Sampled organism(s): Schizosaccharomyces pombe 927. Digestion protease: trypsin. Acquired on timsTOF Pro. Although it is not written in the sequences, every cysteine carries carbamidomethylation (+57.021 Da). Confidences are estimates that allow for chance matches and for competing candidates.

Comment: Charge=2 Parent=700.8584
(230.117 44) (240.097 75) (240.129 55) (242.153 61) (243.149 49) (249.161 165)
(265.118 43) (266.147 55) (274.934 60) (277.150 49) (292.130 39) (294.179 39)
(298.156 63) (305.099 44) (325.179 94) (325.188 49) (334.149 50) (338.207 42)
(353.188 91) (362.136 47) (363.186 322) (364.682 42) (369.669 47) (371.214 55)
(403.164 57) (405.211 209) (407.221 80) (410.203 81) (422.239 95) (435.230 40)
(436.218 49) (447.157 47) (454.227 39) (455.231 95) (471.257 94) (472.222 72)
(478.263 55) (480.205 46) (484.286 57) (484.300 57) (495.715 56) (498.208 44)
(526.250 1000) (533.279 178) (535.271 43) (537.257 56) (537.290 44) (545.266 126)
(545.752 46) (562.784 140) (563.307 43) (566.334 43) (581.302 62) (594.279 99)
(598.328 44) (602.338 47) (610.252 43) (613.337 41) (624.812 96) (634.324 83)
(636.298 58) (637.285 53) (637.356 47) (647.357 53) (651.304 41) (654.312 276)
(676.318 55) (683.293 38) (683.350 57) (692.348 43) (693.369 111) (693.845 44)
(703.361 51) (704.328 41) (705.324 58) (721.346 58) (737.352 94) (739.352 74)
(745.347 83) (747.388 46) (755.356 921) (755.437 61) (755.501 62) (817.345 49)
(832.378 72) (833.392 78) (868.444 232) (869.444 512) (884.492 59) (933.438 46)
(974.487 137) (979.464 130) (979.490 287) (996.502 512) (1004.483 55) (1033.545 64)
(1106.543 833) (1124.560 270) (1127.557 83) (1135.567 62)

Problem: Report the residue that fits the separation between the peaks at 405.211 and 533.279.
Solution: They sit 128.068 apart, and that matches glutamine (Q) (residue mass 128.059).

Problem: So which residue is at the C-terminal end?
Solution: That is lysine (K).

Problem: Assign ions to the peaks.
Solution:
- 363.186: y3
- 526.250: y4
- 654.312: y5
- 755.356: y6
- 868.444: y7
- 996.502: y8
- 1124.560: y9
- 562.784: y9(2+)
- 277.150: b2
- 405.211: b3
- 533.279: b4
- 636.298: y5-H2O
- 637.285: y5-NH3
- 737.352: y6-H2O
- 369.669: y6-NH3(2+)
- 979.464: y8-NH3
- 1106.543: y9-H2O
- 249.161: a2
- 692.348: p-NH3(2+)
- 292.130: internal-QY
- 471.257: internal-QQLT

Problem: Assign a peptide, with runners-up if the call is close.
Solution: YLQQLTQYSEK
P(correct): 99%

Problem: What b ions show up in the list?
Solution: b2, b3 and b4.

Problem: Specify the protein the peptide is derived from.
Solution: Endocytosis protein end4 (end4, Q9P6L5), residues 836 to 846.